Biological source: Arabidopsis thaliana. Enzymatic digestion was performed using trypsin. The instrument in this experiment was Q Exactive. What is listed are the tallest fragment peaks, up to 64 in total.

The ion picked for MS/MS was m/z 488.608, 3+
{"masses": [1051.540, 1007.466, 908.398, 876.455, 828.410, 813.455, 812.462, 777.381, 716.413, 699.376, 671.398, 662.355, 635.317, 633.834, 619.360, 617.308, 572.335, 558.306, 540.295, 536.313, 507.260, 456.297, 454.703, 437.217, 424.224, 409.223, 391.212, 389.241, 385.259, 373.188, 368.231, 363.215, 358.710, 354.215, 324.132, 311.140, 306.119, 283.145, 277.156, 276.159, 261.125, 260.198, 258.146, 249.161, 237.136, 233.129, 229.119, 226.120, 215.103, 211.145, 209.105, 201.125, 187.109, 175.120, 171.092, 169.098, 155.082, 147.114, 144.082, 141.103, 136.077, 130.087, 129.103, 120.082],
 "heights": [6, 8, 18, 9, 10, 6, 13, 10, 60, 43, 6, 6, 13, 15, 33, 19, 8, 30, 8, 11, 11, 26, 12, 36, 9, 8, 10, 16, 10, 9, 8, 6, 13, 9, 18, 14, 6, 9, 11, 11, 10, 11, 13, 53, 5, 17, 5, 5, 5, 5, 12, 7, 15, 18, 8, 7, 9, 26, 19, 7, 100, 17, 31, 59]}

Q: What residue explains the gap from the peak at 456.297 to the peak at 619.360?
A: Spacing 163.063 -> tyrosine (Y), residue mass 163.063.

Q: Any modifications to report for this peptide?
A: No, none.

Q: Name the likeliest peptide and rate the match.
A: HADIPTLPYAPLR, probability 0.99

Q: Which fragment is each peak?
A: {"136.077": "imm Y", "716.413": "y6", "437.217": "b4", "619.360": "y5", "456.297": "y4", "617.308": "b6-H2O", "175.120": "y1", "324.132": "b3", "233.129": "internal PY-CO", "358.710": "y6^2", "635.317": "b6", "209.105": "b2", "261.125": "internal PY", "385.259": "y3", "368.231": "y3-NH3", "409.223": "a4", "169.098": "internal AP", "201.125": "internal DI-CO", "141.103": "internal AP-CO", "306.119": "b3-H2O", "229.119": "internal DI", "211.145": "internal IP"}